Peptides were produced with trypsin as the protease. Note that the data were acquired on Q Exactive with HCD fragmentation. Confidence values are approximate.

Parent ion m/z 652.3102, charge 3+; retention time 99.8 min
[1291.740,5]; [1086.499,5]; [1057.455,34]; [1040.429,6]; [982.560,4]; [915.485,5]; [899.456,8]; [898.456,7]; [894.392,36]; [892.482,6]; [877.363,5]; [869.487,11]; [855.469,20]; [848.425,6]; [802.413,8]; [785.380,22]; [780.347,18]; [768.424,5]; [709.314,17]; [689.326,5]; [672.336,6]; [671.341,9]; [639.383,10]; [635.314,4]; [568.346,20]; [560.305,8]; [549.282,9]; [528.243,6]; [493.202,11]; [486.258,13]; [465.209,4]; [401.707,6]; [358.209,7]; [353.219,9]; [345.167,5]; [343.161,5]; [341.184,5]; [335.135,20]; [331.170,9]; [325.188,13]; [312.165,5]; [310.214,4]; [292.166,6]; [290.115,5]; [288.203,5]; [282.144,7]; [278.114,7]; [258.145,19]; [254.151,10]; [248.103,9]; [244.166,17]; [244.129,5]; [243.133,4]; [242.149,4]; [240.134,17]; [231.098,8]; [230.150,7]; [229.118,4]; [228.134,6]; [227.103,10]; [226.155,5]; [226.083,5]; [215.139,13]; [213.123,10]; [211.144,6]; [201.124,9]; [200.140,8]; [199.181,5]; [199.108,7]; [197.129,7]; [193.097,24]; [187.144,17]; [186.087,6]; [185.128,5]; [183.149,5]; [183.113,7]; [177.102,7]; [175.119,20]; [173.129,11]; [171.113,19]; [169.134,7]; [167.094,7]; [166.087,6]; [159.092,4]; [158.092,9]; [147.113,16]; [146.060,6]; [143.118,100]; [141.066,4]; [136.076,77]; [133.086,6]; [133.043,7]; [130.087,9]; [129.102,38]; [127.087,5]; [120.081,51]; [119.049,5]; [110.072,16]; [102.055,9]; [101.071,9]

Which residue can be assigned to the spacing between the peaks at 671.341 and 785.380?
gap=114.039; residue=asparagine (N); residue mass=114.043

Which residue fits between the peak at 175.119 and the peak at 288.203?
The two peaks differ by 113.084; this matches leucine or isoleucine (L/I), residue mass 113.084.

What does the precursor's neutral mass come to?
In daltons, 1953.909, from (m/z − 1.00728) × 3.

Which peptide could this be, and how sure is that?
- (+57.02)-LSLDGQNIYNAC(+57.02)C(+57.02)TLR	high

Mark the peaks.
175.12 -> y1 | 288.20 -> y2 | 549.28 -> y4 | 709.31 -> y5 | 780.35 -> y6 | 894.39 -> y7 | 1057.46 -> y8 | 171.11 -> b1 | 258.15 -> b2 | 486.26 -> b4 | 671.34 -> b6 | 785.38 -> b7 | 898.46 -> b8 | 158.09 -> y1-NH3 | 877.36 -> y7-NH3 | 1040.43 -> y8-NH3 | 240.13 -> b2-H2O | 353.22 -> b3-H2O | 143.12 -> a1 | 230.15 -> a2 | 101.07 -> imm Q | 133.04 -> imm C(cam) | 136.08 -> imm Y

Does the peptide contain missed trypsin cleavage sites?
No missed cleavages.